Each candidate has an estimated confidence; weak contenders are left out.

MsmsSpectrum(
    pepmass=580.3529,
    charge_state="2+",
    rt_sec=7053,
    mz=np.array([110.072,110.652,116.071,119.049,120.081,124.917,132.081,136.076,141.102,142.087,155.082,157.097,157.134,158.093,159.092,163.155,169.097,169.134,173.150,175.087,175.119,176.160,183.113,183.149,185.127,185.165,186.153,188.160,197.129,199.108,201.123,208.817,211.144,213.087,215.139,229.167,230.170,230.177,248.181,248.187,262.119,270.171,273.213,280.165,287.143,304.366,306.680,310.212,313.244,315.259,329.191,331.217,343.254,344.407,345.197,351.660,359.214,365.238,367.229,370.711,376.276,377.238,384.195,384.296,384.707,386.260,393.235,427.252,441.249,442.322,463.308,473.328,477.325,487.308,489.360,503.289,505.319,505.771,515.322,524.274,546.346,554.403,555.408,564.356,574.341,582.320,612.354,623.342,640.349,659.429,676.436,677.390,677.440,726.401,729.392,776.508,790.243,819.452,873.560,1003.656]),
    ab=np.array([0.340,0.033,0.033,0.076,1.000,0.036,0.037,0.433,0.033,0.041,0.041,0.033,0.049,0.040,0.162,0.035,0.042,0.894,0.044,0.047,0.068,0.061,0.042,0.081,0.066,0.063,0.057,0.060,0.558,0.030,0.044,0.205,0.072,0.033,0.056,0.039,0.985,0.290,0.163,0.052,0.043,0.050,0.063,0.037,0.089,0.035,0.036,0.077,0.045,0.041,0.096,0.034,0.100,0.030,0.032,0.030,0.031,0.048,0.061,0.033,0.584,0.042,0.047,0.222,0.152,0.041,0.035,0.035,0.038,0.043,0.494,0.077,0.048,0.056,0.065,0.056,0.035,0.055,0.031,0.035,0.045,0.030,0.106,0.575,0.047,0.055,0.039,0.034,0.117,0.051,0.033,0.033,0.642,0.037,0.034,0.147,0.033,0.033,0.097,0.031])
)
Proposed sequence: (+42.01)-MIPVLTSK(+229.16)
Conf.: 99%
Alternatives: none close
Mods: acetylation on the N-terminus and a TMT 6/10/11-plex tag on K8; Precursor mass error: +2.3 ppm; Share of listed intensity explained: 32%; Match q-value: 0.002; Protein match: Calcium-transporting ATPase type 2C member 1 (ATP2C1, P98194); Protein positions: 17-24; Species: Homo sapiens; Measured neutral mass: 1158.691 Da; Order not fixed by the main ion series: M1-I2
Ion assignments: 230.170 cleaved tag, 287.143 b2, 310.212 internal-IPV, 376.276 y1, 384.195 b3, 463.308 y2, 546.346 y3-H2O, 564.356 y3, 659.429 y4-H2O, 677.440 y4, 776.508 y5, 873.560 y6

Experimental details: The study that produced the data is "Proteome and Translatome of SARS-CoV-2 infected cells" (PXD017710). The sample was taken from Homo sapiens. Sample conditions: run type: fraction series; material: cells; fraction: 6. Enzymatic digestion was performed using trypsin. Measured on Q Exactive HF (HCD).